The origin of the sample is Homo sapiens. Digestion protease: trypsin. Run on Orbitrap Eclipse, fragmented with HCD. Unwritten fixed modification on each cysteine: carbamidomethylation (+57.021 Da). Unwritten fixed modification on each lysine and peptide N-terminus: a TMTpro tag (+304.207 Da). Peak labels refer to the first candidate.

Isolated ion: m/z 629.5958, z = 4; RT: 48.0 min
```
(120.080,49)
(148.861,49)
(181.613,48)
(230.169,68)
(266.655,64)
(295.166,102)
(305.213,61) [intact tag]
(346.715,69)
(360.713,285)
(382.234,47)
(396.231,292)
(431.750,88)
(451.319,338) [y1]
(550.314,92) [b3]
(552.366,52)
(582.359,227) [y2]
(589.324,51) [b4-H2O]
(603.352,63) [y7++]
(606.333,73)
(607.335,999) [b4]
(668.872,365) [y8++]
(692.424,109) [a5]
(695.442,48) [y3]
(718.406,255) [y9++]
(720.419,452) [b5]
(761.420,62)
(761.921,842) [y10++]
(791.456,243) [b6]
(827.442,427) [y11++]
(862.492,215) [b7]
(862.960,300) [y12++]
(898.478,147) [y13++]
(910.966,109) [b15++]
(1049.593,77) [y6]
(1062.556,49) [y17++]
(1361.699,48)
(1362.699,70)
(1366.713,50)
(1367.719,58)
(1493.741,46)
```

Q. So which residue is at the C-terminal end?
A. K, lysine.

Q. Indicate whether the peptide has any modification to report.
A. None to report.

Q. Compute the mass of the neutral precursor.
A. 2514.354 Da = 4 × (m/z − 1.00728).

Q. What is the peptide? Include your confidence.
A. SGTGIAAMSVMRPEQIMK (99%)

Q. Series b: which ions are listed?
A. b3, b4, b5, b6, b7 and b15.

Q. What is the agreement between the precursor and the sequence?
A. That is an error of -3.0 ppm, since the calculated m/z is 629.5977.